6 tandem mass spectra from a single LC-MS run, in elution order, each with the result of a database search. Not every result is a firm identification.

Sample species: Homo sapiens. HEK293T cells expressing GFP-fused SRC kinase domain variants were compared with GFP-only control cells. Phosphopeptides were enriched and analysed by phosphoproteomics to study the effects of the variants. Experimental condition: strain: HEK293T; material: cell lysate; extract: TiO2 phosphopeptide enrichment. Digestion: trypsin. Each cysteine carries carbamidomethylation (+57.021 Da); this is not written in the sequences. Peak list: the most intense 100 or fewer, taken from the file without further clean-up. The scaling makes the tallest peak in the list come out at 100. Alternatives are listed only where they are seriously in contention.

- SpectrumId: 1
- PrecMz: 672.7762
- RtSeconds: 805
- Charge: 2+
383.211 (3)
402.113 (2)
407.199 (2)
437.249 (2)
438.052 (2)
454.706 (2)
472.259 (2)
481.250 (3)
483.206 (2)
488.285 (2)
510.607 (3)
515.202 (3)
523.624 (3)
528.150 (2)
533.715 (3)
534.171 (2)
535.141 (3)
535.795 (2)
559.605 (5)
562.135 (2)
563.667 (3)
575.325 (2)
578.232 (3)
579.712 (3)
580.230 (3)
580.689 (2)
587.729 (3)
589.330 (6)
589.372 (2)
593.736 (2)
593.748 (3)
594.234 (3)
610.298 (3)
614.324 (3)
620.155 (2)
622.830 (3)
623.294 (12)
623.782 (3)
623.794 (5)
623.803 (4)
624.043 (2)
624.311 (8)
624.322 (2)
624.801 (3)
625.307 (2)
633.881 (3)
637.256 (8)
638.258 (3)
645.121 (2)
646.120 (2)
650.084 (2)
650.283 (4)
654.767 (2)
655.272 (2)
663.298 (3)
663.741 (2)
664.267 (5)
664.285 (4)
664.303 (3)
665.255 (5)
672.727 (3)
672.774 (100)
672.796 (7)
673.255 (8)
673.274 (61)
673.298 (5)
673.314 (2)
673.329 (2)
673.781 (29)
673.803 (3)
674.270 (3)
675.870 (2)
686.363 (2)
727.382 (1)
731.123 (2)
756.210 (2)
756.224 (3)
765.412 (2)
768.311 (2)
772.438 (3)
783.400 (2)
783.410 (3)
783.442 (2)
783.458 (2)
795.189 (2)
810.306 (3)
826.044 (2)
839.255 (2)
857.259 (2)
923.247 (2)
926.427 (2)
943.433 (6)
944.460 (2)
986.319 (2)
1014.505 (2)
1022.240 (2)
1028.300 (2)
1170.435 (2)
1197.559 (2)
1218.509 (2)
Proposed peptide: ASY[Phospho]CGHTEIAR
Confidence in the match: firm
Modified residues: phosphorylation on Y3
Mass error: +3.6 ppm
Intensity explained: 47%
Bonds covered: 8 of 10
Protein match: Ankyrin repeat domain-containing protein 39 (ANKRD39, Q53RE8)
Position in protein: 104-114
Protein's organism: Homo sapiens
Residues whose order the peaks leave open: G5-H6, I9-A10
Interpreted peaks:
y_7-H2O++	383.21
b_3	402.11
y_4	488.29
b_4	562.14
y_5	589.33
y_9++	593.74
y_9++ 13C	594.23
prec-H3PO4++	623.78
y_10++	637.26
prec-NH3++	664.27
prec++	672.77
prec++ 13C	673.27
b_6	756.21
y_7-H2O	765.41
y_7	783.41
b_7-H2O	839.26
b_7	857.26
y_8-NH3	926.43
y_8	943.43
b_8	986.32
b_10	1170.44

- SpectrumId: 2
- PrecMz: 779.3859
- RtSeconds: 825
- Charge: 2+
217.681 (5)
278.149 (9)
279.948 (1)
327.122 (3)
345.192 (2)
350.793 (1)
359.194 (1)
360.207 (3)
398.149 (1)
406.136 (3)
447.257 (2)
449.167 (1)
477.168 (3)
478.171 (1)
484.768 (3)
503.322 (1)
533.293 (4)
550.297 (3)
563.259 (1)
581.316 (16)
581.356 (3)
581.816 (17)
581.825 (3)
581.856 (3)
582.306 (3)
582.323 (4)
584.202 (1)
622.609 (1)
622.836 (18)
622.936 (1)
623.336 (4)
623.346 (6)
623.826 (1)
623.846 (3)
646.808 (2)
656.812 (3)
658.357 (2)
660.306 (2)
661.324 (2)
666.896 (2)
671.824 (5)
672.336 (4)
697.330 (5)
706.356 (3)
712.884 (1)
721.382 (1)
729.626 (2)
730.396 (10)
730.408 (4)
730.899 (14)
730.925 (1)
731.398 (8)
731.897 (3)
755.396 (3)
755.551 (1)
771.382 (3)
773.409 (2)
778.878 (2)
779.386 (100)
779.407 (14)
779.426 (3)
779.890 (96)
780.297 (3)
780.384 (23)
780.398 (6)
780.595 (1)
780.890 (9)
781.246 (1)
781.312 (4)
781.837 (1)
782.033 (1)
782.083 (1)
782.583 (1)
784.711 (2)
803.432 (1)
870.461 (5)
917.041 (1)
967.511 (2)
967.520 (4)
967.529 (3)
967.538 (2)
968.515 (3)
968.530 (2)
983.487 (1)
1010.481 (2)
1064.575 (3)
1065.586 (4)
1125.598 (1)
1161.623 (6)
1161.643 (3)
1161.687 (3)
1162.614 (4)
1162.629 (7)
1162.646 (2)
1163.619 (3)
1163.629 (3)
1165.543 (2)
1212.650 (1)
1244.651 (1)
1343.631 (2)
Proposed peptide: SKT[Phospho]PPPPPQTAQTK
Confidence in the match: firm
Modified residues: phosphorylation on T3
Mass error: -1.7 ppm
Intensity explained: 61%
Bonds covered: 8 of 13
Protein match: Adenomatous polyposis coli protein (APC, P25054)
Position in protein: 1436-1449
Protein's organism: Homo sapiens
Residues whose order the peaks leave open: S1-K2, P8-Q9, A11-K14
Interpreted peaks:
y_3-NH3	359.19
y_4	447.26
y_11++	581.32
y_11++ 13C	581.82
y_12-H3PO4++	622.84
y_12-H3PO4++ 13C	623.34
b_12-H2O++	646.81
y_6-H2O	658.36
y_12++	671.82
b_13-H2O++	697.33
prec-H3PO4++	730.40
prec-H3PO4++ 13C	730.90
prec-H3PO4++ 13C2	731.40
prec-H3PO4++ 13C3	731.90
y_7-H2O	755.40
y_7	773.41
prec++	779.39
prec++ 13C	779.89
prec++ 13C2	780.40
y_8	870.46
y_9	967.52
y_9 13C	968.52
b_9	1010.48
y_10	1064.58
y_11	1161.62
b_12-H3PO4	1212.65
y_12-H3PO4	1244.65

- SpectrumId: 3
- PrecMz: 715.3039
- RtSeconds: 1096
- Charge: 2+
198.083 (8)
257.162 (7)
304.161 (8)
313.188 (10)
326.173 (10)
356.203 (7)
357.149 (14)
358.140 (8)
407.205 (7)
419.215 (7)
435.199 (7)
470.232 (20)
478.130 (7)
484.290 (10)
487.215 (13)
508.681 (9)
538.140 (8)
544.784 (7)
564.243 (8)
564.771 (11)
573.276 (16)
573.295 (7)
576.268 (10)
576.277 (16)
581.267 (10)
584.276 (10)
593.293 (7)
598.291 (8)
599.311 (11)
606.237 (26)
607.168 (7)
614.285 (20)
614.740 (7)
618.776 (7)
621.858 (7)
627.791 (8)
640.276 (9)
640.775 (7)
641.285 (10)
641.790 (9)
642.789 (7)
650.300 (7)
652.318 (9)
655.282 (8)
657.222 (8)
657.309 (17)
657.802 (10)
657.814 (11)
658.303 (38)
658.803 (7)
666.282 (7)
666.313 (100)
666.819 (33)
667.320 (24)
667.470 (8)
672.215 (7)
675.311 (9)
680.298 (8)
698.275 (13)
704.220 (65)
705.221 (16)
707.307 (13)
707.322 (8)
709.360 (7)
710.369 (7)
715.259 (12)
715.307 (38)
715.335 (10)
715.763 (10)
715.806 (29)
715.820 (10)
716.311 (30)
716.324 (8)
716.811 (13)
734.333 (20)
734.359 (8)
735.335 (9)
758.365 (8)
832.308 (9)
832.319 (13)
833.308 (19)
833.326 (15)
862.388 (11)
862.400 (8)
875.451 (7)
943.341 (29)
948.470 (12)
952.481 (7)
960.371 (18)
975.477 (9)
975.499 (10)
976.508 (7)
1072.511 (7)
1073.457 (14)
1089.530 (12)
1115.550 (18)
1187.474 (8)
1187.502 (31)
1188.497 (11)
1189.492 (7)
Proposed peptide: NQNIQKPEYS[Phospho]E
Confidence in the match: firm
Modified residues: phosphorylation on S10
Mass error: +0.7 ppm
Intensity explained: 50%
Bonds covered: 8 of 10
Protein match: Mitochondrial genome maintenance exonuclease 1 (MGME1, Q9BQP7)
Position in protein: 334-344
Protein's organism: Homo sapiens
Residues whose order the peaks leave open: N1-Q2, S10-E11
Interpreted peaks:
b_3	357.15
b_4	470.23
y_3	478.13
internal NIQK	484.29
b_5-NH3	581.27
b_5	598.29
y_5-H3PO4	606.24
y_4	607.17
prec-H3PO4++	666.31
prec-H3PO4++ 13C	666.82
prec-H3PO4++ 13C2	667.32
y_5	704.22
y_5 13C	705.22
b_6-NH3	709.36
prec++	715.31
prec++ 13C	715.81
prec++ 13C2	716.31
prec++ 13C3	716.81
y_6-H3PO4	734.33
y_6-H3PO4 13C	735.34
y_6	832.31
y_7-H3PO4	862.39
y_7-NH3	943.34
b_8	952.48
y_7	960.37
y_8-H3PO4	975.48
y_8	1073.46
y_9-H3PO4	1089.53
b_9	1115.55
y_9	1187.50
y_9 13C	1188.50
y_9 13C2	1189.49

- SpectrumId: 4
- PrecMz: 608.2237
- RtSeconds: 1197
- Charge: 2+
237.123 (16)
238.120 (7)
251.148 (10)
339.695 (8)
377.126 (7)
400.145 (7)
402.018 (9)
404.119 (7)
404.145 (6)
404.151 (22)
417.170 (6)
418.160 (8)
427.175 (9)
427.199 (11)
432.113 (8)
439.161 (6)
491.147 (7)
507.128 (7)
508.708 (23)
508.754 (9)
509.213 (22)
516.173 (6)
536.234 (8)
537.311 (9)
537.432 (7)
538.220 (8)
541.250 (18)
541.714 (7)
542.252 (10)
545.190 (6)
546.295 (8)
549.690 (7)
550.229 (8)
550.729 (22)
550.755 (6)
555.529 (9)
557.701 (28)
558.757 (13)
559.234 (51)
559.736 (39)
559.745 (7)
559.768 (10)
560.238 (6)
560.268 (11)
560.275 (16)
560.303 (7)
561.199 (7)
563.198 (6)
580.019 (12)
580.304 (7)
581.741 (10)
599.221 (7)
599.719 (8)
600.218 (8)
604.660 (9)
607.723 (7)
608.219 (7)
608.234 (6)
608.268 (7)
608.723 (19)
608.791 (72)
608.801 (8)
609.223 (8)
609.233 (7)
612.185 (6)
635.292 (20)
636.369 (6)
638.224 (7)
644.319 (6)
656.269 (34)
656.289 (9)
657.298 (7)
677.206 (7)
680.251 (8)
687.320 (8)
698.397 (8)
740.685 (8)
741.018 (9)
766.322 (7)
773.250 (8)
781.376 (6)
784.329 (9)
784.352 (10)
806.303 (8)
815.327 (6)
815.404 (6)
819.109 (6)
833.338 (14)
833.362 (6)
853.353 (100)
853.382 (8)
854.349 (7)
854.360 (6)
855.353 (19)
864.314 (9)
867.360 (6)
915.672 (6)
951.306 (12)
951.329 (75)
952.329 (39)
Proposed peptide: TYS[Phospho]QDCSFK
Confidence in the match: firm
Modified residues: phosphorylation on S3
Mass error: +1.1 ppm
Intensity explained: 43%
Bonds covered: 5 of 8
Protein match: Protein polybromo-1 (PBRM1, Q86U86)
Position in protein: 946-954
Protein's organism: Homo sapiens
Residues whose order the peaks leave open: C6-K9
Interpreted peaks:
a_2	237.12
a_3	404.12
y_7-H3PO4++	427.18
b_3	432.11
y_8-H3PO4++	508.71
y_8-H3PO4++ 13C	509.21
y_4	541.25
y_4 13C	542.25
y_8++	557.70
prec-H3PO4++	559.23
prec-H3PO4++ 13C	559.74
prec-H3PO4++ 13C2	560.24
prec-H2O++	599.22
prec-NH3++	599.72
prec-NH3++ 13C	600.22
prec++	608.22
y_5	656.27
y_6-H2O	766.32
y_6	784.33
y_7-H3PO4	853.35
y_7-H3PO4 13C	854.35
y_7-H3PO4 13C	854.36
y_7	951.33
y_7 13C	952.33

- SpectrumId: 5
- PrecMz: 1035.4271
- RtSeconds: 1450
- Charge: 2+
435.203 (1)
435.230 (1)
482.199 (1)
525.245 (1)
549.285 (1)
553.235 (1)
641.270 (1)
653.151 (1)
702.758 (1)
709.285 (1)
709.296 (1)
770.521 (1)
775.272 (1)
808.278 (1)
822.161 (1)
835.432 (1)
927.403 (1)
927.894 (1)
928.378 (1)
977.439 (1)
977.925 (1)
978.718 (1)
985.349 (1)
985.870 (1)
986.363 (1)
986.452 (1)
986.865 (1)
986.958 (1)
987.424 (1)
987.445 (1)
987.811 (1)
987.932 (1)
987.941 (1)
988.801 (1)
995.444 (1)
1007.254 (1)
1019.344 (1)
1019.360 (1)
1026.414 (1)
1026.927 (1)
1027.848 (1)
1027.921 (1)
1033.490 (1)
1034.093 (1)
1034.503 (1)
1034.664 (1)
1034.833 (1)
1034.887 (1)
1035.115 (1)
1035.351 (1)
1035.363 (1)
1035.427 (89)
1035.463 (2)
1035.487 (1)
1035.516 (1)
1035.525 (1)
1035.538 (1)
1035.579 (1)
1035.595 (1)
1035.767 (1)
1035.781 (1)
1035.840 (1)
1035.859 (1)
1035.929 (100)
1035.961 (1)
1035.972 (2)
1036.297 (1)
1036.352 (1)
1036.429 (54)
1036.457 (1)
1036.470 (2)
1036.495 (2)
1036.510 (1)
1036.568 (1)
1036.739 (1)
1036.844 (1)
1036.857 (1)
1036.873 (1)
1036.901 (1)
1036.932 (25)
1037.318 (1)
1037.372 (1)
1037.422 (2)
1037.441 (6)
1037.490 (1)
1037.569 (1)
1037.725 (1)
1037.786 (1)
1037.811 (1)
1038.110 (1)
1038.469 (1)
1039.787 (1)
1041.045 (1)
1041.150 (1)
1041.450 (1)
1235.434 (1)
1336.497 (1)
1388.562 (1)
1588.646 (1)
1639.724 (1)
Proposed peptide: SEAGHAS[Phospho]SPDSEVTSLCQK
Confidence in the match: tentative
Lower-ranked matches: SEAGHASS[Phospho]PDSEVTSLCQK [tentative]
Protein match: Zinc finger CCHC domain-containing protein 8 (ZCCHC8, Q6NZY4)
Position in protein: 591-609
Protein's organism: Homo sapiens
Interpreted peaks under the best match:
y_3	435.20
b_5	482.20
b_6	553.24
b_8-H3PO4	709.29
y_7	835.43
y_17++	927.40
prec-H3PO4++	986.45
prec-H3PO4++ 13C	986.96
b_10	1019.34
prec-H2O++	1026.41
y_9-H2O	1033.49
prec++	1035.43
b_12	1235.43
y_14	1588.65

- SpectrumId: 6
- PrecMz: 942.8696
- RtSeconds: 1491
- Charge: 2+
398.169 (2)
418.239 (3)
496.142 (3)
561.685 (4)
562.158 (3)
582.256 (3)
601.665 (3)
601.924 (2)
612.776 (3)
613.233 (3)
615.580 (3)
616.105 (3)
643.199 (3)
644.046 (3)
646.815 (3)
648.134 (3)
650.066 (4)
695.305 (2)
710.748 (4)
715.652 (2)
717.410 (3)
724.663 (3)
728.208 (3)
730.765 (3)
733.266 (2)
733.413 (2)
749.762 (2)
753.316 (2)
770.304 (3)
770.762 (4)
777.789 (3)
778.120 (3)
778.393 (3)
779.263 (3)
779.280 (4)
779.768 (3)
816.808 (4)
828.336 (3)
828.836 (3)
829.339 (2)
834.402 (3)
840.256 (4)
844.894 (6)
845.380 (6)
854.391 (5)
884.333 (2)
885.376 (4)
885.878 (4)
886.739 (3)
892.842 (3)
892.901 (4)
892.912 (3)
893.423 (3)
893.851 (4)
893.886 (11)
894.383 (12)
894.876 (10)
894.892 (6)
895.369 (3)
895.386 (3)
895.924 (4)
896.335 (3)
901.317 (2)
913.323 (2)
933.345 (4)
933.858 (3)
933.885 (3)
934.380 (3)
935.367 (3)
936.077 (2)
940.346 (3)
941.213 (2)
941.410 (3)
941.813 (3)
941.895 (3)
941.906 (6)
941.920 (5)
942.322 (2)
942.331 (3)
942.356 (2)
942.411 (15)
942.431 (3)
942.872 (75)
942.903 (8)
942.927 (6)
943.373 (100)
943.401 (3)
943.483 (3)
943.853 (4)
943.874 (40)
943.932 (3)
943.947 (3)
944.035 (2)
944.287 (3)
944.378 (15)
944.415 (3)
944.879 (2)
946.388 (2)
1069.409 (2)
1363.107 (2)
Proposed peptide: GGDVS[Phospho]PSPYS[Phospho]SSSWRR
Confidence in the match: speculative
Lower-ranked matches: GGDVS[Phospho]PSPYSSSS[Phospho]WRR [speculative]; GGDVS[Phospho]PSPYSSS[Phospho]SWRR [speculative]; GGDVS[Phospho]PSPY[Phospho]SSSSWRR [speculative]
Interpreted peaks under the best match:
b_5-H3PO4	398.17
b_5	496.14
b_7-H3PO4	582.26
y_11++	695.31
y_6	778.39
y_13++	828.34
y_13++ 13C	828.84
y_13++ 13C2	829.34
prec-H3PO4++	893.89
prec-H3PO4++ 13C	894.38
prec-H3PO4++ 13C2	894.89
prec-H3PO4++ 13C3	895.39
b_9	940.35
prec++	942.87
prec++ 13C	943.37